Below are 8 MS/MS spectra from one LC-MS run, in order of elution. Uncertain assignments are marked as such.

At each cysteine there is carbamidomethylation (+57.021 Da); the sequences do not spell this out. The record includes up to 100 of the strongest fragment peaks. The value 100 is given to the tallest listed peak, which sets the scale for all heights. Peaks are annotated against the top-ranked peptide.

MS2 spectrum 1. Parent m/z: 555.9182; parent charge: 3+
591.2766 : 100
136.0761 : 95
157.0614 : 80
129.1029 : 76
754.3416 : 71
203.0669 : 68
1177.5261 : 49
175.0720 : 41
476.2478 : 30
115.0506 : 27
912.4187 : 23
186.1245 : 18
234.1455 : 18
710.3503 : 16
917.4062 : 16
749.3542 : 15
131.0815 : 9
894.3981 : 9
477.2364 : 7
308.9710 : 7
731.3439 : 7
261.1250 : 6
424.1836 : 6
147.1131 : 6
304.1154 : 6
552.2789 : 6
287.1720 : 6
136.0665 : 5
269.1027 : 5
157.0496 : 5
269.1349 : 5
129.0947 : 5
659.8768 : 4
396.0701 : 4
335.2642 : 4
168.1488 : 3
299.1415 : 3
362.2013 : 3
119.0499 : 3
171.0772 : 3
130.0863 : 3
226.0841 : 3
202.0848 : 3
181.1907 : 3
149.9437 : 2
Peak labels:
147.1131 y1 +K
234.1455 y2 +S
362.2013 y3 +Q
476.2478 y4 +N
591.2766 y5 +N(+0.98)
754.3416 y6 +Y
917.4062 y7 +Y
1177.5261 y9 +PY
203.0669 b2 +SD
304.1154 b3 +T
749.3542 b7
912.4187 b8 +Y
129.1029 y1-18
130.0863 y1-17
731.3439 b7-18
894.3981 b8-18
175.0720 a2
186.1245 int. GK
261.1250 int. PY
287.1720 int. TGK
136.0761 Y immonium
What it could be:
- SDTGKPYYYN(+0.98)NQSK	75%
- SDTGKPYYYNN(+0.98)QSK	20%
Positional isomers that this scan does not fully resolve.
Measured neutral mass: 1664.733 Da

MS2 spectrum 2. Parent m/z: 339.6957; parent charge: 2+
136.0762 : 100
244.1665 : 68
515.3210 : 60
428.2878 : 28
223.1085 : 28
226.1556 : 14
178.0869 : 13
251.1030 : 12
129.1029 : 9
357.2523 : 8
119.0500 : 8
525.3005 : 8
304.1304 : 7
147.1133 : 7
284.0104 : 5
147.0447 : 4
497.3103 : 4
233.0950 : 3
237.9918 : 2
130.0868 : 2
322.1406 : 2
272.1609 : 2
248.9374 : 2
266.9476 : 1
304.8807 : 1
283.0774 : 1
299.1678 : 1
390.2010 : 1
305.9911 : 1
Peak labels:
147.1133 y1 +K
244.1665 y2 +P
357.2523 y3 +L
428.2878 y4 +A
515.3210 y5 +S
251.1030 b2 +YS
322.1406 b3 +A
129.1029 y1-18
130.0868 y1-17
226.1556 y2-18
497.3103 y5-18
233.0950 b2-18
304.1304 b3-18
223.1085 a2
272.1609 int. SAL
136.0762 Y immonium
What it could be:
- YSALPK	50%
- YSAIPK	50%
The I/L forms fit the peaks equally well.
Measured neutral mass: 677.377 Da

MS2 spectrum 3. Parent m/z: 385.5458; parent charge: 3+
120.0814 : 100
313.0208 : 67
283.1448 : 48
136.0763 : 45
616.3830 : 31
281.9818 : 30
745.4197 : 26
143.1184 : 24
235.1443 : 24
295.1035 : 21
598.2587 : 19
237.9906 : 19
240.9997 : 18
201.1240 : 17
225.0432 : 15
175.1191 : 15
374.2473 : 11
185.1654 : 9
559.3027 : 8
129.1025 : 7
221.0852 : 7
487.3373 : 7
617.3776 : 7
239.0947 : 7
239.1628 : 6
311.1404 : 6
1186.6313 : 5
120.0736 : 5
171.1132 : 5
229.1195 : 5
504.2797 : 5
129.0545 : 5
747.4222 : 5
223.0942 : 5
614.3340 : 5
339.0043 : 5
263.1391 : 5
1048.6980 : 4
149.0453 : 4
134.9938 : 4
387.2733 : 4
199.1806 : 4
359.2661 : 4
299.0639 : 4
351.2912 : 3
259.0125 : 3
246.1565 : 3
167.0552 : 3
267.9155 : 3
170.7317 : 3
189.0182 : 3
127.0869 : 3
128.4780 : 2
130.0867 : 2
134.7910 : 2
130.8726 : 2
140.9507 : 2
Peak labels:
175.1191 y1 +R
246.1565 y2 +A
374.2473 y3 +K
487.3373 y4 +L
616.3830 y5 +E
745.4197 y6 +E
504.2797 y8^2 +YV
311.1404 b2 +FY
283.1448 a2
201.1240 int. VE-28
229.1195 int. VE
235.1443 int. YV-28
263.1391 int. YV
120.0814 F immonium
136.0763 Y immonium
What it could be:
- FYVEELKAR	99%
Theoretical neutral mass: 1153.6132 Da
Precursor mass error: +2.1 ppm
Measured neutral mass: 1153.616 Da

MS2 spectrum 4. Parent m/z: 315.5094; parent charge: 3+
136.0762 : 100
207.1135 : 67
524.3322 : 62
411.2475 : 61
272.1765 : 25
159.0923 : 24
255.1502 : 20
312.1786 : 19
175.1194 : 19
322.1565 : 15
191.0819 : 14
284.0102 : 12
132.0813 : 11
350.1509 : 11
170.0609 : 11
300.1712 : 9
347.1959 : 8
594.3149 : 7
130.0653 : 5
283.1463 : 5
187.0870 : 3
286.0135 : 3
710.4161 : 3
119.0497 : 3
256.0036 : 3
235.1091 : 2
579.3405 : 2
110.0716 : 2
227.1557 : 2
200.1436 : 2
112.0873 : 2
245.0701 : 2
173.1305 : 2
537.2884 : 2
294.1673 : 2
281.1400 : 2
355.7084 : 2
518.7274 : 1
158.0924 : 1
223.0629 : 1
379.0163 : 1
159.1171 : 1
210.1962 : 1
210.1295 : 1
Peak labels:
175.1194 y1 +R
312.1786 y2 +H
411.2475 y3 +V
524.3322 y4 +L
710.4161 y5 +W
355.7084 y5^2
235.1091 b2 +AY
158.0924 y1-17
294.1673 y2-18
347.1959 y5-17^2
207.1135 a2
272.1765 int. WL-28
300.1712 int. WL
322.1565 int. YW-28
350.1509 int. YW
110.0716 H immonium
112.0873 R-17 immonium
136.0762 Y immonium
159.0923 W immonium
What it could be:
- AYWLVHR	99%
Theoretical neutral mass: 943.5028 Da
Precursor mass error: +3.8 ppm
Measured neutral mass: 943.506 Da

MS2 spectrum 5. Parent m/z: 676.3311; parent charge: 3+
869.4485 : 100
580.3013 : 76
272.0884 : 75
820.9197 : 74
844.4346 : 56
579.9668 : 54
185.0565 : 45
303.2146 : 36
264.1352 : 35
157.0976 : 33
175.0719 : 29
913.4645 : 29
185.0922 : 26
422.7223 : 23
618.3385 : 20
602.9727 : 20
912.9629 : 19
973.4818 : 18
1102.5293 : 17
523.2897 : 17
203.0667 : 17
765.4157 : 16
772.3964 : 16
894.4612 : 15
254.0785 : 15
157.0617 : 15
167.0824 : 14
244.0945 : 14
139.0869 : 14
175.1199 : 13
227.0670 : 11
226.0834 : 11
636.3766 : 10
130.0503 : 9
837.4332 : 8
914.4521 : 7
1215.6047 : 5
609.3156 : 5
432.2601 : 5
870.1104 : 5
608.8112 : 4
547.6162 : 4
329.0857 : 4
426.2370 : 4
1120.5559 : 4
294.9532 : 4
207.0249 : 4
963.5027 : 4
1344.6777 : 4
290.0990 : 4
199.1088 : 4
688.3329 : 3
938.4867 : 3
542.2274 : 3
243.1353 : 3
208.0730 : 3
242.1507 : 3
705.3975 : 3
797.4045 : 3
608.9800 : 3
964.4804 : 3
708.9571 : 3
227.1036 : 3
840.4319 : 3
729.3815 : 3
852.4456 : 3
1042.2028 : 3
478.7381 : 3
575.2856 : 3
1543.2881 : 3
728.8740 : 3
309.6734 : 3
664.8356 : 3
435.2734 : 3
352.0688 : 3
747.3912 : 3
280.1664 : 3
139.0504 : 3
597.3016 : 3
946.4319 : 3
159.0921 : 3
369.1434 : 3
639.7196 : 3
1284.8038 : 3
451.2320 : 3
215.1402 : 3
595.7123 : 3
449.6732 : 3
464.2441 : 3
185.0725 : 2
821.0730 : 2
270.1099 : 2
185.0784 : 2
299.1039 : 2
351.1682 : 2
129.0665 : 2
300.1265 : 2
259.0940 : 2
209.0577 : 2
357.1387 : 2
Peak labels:
175.1199 y1 +R
303.2146 y2 +K
432.2601 y3 +E
618.3385 y4 +W
309.6734 y4^2
747.3912 y5 +E
844.4346 y6 +P
422.7223 y6^2
973.4818 y7 +E
1102.5293 y8 +E
1215.6047 y9 +I
728.8740 y11^2 +LQ
772.3964 y12^2 +S
820.9197 y13^2 +P
869.4485 y14^2 +P
579.9668 y14^3
912.9629 y15^2 +S
608.9800 y15^3
203.0667 b2 +DS
290.0990 b3 +S
729.3815 y5-18
185.0565 b2-18
272.0884 b3-18
369.1434 b4-18
175.0719 a2
157.0976 int. SP-28
167.0824 int. SP-18
185.0922 int. SP
199.1088 int. EP-28
215.1402 int. IE-28
227.1036 int. EP
242.1507 int. LQ
243.1353 int. IE
259.0940 int. EE
426.2370 int. PSLQ
523.2897 int. PPSLQ
542.2274 int. EPEW
636.3766 int. PPSLQI
159.0921 W immonium
580.3013 y14^3 M+1
609.3156 y15^3 M+1
913.4645 y15^2 M+1
What it could be:
- DSSPPSLQIEEPEWEKR	99%
Theoretical neutral mass: 2025.9643 Da
Precursor mass error: +3.5 ppm
Measured neutral mass: 2025.971 Da

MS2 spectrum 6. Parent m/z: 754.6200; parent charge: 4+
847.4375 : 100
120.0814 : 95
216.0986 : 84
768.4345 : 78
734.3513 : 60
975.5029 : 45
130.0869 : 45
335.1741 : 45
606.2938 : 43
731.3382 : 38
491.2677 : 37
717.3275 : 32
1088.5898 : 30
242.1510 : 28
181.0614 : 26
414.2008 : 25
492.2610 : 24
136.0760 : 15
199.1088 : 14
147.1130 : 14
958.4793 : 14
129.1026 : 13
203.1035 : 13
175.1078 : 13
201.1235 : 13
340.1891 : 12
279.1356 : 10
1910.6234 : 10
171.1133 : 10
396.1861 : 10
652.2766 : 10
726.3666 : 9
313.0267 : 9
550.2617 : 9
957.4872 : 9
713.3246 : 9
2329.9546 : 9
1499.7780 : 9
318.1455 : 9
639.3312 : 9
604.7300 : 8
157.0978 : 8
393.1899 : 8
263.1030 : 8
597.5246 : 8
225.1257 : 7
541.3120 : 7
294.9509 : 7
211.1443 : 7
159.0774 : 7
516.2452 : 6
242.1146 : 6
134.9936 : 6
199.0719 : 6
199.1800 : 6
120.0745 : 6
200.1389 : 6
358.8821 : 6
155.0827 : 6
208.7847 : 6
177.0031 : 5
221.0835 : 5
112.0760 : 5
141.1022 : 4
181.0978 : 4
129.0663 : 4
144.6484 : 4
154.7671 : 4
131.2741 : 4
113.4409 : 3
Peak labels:
147.1130 y1 +K
335.1741 y3 +GM
491.2677 y5 +GV
606.2938 y6 +D
734.3513 y7 +Q
847.4375 y8 +I
975.5029 y9 +Q
1088.5898 y10 +L
216.0986 b2 +SQ
414.2008 b4 +PT
731.3382 b7 +PGY
129.1026 y1-18
130.0869 y1-17
318.1455 y3-17
717.3275 y7-17
957.4872 y9-18
958.4793 y9-17
199.0719 b2-17
396.1861 b4-18
550.2617 b6-18
713.3246 b7-18
155.0827 int. PG
157.0978 int. GV
171.1133 int. PT-28
181.0978 int. PT-18
199.1088 int. PT
242.1510 int. LQ
263.1030 int. DF
516.2452 int. PTPGY
120.0814 F immonium
136.0760 Y immonium
What it could be:
- SQPTPGYFTDDQTLDFLLQIQDGVGMK at M+1	90%
Theoretical neutral mass: 3013.4379 Da
Measured neutral mass: 3014.451 Da (M+1 peak)

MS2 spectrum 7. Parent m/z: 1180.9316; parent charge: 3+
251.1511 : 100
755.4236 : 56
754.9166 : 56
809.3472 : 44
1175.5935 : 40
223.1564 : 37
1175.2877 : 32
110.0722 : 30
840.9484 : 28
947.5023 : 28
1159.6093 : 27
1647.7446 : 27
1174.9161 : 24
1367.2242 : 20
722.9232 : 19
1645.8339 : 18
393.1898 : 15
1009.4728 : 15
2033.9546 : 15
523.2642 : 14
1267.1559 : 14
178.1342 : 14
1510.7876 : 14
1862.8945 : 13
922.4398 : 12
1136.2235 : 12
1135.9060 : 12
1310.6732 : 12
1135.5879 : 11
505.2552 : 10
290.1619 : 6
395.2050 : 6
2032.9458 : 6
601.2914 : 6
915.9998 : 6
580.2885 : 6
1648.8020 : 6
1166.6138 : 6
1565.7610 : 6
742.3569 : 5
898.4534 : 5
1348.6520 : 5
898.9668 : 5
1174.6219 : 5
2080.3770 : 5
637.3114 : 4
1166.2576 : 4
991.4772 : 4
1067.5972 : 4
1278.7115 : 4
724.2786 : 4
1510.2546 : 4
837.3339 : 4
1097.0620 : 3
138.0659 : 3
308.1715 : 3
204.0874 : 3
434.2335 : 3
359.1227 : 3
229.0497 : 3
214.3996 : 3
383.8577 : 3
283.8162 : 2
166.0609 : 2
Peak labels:
742.3569 y6
1067.5972 y9 +VLL
754.9166 y13^2
840.9484 y15^2 +GD
947.5023 y17^2 +VN
1097.0620 y20^2 +LAD
1645.8339 y32^2
251.1511 b2 +HL
308.1715 b3 +G
395.2050 b4 +S
523.2642 b5 +Q
580.2885 b6 +G
637.3114 b7 +G
809.3472 b9 +GD
922.4398 b10 +L
1009.4728 b11 +S
1348.6520 b14 +PLE
2032.9458 b21
722.9232 y13-64^2
290.1619 b3-18
505.2552 b5-18
991.4772 b11-18
601.2914 b13-18^2
223.1564 a2
1174.9161 precursor-18^3
110.0722 H immonium
755.4236 y13^2 M+1
2033.9546 b21 M+1
What it could be:
- HLGSQGGGDLSPLELADVNGDGLRDVLLSFVM(+15.99)SR	90%
Theoretical neutral mass: 3539.7678 Da
Precursor mass error: +1.4 ppm
Measured neutral mass: 3539.773 Da

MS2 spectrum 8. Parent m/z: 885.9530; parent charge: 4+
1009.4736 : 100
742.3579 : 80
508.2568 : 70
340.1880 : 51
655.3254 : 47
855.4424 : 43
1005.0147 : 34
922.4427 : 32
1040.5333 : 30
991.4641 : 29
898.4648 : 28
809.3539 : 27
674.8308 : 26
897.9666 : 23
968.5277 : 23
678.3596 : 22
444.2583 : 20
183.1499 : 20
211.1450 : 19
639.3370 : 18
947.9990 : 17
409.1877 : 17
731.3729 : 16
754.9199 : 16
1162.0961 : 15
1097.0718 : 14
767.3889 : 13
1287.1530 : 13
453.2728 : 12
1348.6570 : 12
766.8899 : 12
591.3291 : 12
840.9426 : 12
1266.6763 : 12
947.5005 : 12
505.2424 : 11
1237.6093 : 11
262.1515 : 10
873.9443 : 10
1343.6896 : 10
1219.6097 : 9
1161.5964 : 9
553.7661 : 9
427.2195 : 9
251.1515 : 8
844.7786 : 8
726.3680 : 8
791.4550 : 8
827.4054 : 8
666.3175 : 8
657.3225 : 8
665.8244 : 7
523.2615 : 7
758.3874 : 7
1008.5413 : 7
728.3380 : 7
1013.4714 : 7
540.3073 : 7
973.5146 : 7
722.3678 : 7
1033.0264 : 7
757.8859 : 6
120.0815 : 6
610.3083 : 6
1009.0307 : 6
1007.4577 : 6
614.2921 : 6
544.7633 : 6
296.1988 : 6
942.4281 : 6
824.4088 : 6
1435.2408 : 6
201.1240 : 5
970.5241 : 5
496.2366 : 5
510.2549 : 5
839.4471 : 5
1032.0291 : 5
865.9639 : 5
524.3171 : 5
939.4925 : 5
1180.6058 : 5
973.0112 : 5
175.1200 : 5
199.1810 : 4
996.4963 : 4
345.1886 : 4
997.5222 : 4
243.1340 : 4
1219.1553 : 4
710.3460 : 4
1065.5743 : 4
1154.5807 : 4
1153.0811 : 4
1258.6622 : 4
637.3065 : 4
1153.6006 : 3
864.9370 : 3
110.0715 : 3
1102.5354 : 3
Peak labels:
175.1200 y1 +R
262.1515 y2 +S
409.1877 y3 +M(+15.99)
508.2568 y4 +V
655.3254 y5 +F
742.3579 y6 +S
855.4424 y7 +L
968.5277 y8 +L
754.9199 y13^2
840.9426 y15^2 +GD
897.9666 y16^2 +N
947.5005 y17^2 +V
1005.0147 y18^2 +D
1040.5333 y19^2 +A
1097.0718 y20^2 +L
1161.5964 y21^2 +E
1266.6763 y23^2 +PL
844.7786 y23^3
251.1515 b2 +HL
523.2615 b5 +GSQ
637.3065 b7 +GG
809.3539 b9 +GD
922.4427 b10 +L
1009.4736 b11 +S
505.2424 b11^2
553.7661 b12^2 +P
1219.6097 b13 +L
610.3083 b13^2
1348.6570 b14 +E
674.8308 b14^2
731.3729 b15^2 +L
766.8899 b16^2 +A
824.4088 b17^2 +D
873.9443 b18^2 +V
1237.6093 b25^2
1343.6896 b27^2 +VL
345.1886 y3-64
444.2583 y4-64
591.3291 y5-64
678.3596 y6-64
865.9639 y16-64^2
973.0112 y18-64^2
996.4963 y18-17^2
1032.0291 y19-17^2
1153.0811 y21-17^2
991.4641 b11-18
496.2366 b11-18^2
544.7633 b12-18^2
665.8244 b14-18^2
666.3175 b14-17^2
722.3678 b15-18^2
757.8859 b16-18^2
864.9370 b18-18^2
183.1499 int. PL-28
201.1240 int. LS
211.1450 int. PL
243.1340 int. LE
340.1880 int. PLE
427.2195 int. SPLE
453.2728 int. PLEL
639.3370 int. PLELAD
110.0715 H immonium
120.0815 F immonium
758.3874 b16-18^2 M+1
767.3889 b16^2 M+1
898.4648 y16^2 M+1
947.9990 y17^2 M+1
973.5146 y18-64^2 M+1
1162.0961 y21^2 M+1
What it could be:
- HLGSQGGGDLSPLELADVNGDGLRDVLLSFVM(+15.99)SR	99%
Theoretical neutral mass: 3539.7678 Da
Precursor mass error: +4.2 ppm
Measured neutral mass: 3539.783 Da

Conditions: Biological source: Homo sapiens. The proteins were cleaved with trypsin. Fragmentation technique: HCD.